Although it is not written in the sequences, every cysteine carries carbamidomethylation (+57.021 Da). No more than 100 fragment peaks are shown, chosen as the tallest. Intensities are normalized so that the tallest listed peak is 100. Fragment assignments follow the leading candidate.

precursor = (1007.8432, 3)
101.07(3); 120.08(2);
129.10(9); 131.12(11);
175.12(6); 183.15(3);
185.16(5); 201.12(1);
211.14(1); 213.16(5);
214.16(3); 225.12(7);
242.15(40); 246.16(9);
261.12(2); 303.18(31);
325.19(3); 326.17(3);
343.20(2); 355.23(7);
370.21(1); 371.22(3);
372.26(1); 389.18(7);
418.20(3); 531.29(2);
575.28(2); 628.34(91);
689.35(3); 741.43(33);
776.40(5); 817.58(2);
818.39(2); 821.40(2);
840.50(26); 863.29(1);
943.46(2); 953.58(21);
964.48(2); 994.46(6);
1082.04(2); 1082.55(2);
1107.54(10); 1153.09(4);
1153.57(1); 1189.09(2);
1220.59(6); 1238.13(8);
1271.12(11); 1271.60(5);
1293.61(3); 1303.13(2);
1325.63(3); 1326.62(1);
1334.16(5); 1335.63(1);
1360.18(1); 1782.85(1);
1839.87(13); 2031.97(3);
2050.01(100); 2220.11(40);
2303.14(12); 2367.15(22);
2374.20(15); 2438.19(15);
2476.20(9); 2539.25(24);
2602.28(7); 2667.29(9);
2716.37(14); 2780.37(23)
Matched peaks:
| m/z | ion |
|---|---|
| 175.12 | y1 +R |
| 246.16 | y2 +A |
| 689.35 | y7 |
| 776.40 | y8 +S |
| 994.46 | y10 +SM |
| 1107.54 | y11 +I |
| 818.39 | y15++ |
| 1782.85 | y16 +F |
| 1839.87 | y17 +G |
| 2050.01 | y19 +PL |
| 1082.04 | y20++ +L |
| 2220.11 | y21 +G |
| 2367.15 | y22 +M(+15.99) |
| 2438.19 | y23 +A |
| 2539.25 | y24 +T |
| 2667.29 | y25 +Q |
| 1334.16 | y25++ |
| 2780.37 | y26 +L |
| 242.15 | b2 +LQ |
| 355.23 | b3 +L |
| 2031.97 | y19-H2O |
| 2303.14 | y22-CH4SO |
| 2374.20 | y23-CH4SO |
| 1325.63 | y25-NH3++ |
| 2716.37 | y26-CH4SO |
| 225.12 | b2-NH3 |
| 214.16 | a2 |
| 183.15 | LP-CO internal |
| 201.12 | IS internal |
| 211.14 | LP internal |
| 325.19 | LQT-H2O internal |
| 343.20 | LQT internal |
| 370.21 | QLQ internal |
| 101.07 | Q immonium |
| 120.08 | F immonium |
Rank 1: LQLQTAM(+15.99)GLPLGFRQEDISMSGASVEAR (0.99)
Molecular formula: C128H213N37O43S2 | Mass error: +0.6 ppm | Share of listed intensity explained: 56% | Backbone bonds with an ion: 17 of 27 | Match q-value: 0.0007 | Species: Trypanosoma brucei

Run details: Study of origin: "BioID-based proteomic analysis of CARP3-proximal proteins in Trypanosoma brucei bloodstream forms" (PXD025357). organism=Trypanosoma brucei. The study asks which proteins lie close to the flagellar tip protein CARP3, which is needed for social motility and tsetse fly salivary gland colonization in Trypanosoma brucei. Recorded for this sample: material: cells; time: bloodstream form. The enzyme used for digestion was trypsin. The peptides were measured on Q Exactive. Fragment peaks have been charge-reduced to 1+ wherever their charge could be determined.